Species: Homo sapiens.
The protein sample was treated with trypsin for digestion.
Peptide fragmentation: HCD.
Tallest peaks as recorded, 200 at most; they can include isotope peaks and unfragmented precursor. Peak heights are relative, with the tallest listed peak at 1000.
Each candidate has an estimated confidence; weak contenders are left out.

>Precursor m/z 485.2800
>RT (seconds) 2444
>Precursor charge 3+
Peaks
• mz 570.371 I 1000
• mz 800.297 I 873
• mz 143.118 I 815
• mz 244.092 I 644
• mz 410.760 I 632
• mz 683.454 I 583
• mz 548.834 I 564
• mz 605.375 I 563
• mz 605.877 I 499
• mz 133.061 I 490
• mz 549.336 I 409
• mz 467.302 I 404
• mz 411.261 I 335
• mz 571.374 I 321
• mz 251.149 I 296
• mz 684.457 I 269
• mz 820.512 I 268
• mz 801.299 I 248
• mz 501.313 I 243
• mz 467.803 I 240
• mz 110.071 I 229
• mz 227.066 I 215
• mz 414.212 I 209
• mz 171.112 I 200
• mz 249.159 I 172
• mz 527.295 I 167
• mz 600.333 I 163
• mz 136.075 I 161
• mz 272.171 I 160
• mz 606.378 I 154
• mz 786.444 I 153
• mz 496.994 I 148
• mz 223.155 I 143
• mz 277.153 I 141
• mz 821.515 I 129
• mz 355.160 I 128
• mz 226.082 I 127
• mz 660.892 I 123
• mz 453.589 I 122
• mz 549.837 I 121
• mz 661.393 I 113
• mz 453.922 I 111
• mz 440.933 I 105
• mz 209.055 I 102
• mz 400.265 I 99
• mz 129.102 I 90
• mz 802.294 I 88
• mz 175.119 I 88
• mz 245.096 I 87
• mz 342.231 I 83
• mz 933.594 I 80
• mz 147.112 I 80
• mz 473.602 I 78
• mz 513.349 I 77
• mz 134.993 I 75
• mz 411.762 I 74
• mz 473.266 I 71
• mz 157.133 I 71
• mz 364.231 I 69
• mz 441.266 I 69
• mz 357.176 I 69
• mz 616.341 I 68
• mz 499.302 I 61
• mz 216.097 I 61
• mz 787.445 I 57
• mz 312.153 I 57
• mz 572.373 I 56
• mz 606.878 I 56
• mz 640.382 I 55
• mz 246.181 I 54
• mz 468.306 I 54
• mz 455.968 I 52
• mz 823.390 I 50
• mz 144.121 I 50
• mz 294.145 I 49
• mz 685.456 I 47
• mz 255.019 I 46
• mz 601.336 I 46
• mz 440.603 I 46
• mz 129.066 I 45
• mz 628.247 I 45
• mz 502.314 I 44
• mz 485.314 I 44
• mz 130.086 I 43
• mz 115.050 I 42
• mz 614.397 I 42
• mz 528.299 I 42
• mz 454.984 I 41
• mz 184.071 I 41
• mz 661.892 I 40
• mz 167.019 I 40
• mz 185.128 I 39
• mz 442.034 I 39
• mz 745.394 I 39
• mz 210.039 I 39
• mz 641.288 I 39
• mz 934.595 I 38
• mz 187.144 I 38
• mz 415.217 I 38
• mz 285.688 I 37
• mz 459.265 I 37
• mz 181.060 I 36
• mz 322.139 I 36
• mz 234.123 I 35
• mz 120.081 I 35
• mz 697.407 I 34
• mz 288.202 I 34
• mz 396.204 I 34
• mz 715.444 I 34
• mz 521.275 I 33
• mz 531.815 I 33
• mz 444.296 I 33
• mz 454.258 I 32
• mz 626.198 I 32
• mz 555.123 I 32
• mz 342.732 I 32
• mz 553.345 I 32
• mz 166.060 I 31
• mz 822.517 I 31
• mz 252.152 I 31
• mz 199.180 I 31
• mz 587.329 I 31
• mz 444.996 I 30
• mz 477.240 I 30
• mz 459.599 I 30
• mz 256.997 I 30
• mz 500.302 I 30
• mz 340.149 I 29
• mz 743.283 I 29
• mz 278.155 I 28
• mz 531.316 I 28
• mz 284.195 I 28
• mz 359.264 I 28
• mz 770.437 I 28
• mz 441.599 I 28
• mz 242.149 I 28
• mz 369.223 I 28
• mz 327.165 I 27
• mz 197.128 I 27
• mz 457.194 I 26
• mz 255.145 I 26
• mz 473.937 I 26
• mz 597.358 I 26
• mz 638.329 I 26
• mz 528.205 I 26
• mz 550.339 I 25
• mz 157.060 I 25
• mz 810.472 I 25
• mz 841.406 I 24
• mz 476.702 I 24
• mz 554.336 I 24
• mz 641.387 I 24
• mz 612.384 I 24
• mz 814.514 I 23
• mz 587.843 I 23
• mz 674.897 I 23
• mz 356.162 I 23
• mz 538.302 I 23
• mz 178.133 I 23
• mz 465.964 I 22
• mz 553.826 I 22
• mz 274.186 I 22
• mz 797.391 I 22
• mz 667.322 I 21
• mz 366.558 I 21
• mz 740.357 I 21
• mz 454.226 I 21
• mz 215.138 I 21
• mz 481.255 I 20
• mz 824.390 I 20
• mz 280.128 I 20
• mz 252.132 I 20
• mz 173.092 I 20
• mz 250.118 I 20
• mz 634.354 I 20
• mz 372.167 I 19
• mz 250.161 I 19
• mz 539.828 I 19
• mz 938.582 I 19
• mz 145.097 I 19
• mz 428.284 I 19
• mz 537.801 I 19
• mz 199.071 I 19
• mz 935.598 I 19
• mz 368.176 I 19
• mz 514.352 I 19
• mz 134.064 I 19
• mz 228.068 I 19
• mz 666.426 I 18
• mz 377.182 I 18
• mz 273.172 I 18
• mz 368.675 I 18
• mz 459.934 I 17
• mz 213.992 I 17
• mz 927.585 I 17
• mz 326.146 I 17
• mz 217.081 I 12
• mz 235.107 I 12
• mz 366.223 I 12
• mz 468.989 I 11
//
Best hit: DQLYLHIGLKPR picked at isotope +1
Est. probability: 0.90
Modified residues: none | Molecular formula: C67H109N19O17 | Intensity explained: 64% | Bonds covered: 10 of 11 | Order not fixed by the main ion series: D1-Q2
Fragment assignments: 110.07 is Imm-H; 136.08 is Imm-Y; 143.12 is internal IG-28; 144.12 is internal IG-28+i; 171.11 is internal IG; 175.12 is y1; 216.10 is a2; 223.16 is internal LH-28; 226.08 is b2-18; 227.07 is b2-17; 228.07 is b2-17+i; 242.15 is internal QL; 244.09 is b2; 245.10 is b2+i; 249.16 is internal LY-28; 250.16 is internal LY-28+i; 251.15 is internal LH; 252.15 is internal LH+i; 255.15 is y2-17; 272.17 is y2; 273.17 is y2+i; 277.15 is internal LY; 278.16 is internal LY+i; 284.20 is internal IGL; 285.69 is y5^2; 340.15 is b3-17; 342.23 is y6^2; 342.73 is y6^2+i; 357.18 is b3; 364.23 is internal LHI; 366.22 is y9^3; 366.56 is y9^3+i; 377.18 is b6-17^2; 400.27 is y3; 410.76 is y7^2; 411.26 is y7^2+i; 411.76 is y7^2+2i; 414.21 is internal YLH; 415.22 is internal YLH+i; 467.30 is y8^2; 467.80 is y8^2+i; 468.31 is y8^2+2i; 513.35 is y4; 514.35 is y4+i; 527.30 is internal LYLH; 528.30 is internal LYLH+i; 548.83 is y9^2; 549.34 is y9^2+i; 549.84 is y9^2+2i; 550.34 is y9^2+3i; 553.35 is y5-17; 570.37 is y5; 571.37 is y5+i; 572.37 is y5+2i; 605.38 is y10^2; 605.88 is y10^2+i; 606.38 is y10^2+2i; 606.88 is y10^2+3i; 660.89 is y11-17^2; 661.39 is y11-17^2+i; 661.89 is y11-17^2+2i; 666.43 is y6-17; 683.45 is y6; 684.46 is y6+i; 685.46 is y6+2i; 820.51 is y7; 821.52 is y7+i; 822.52 is y7+2i; 933.59 is y8; 934.60 is y8+i; 935.60 is y8+2i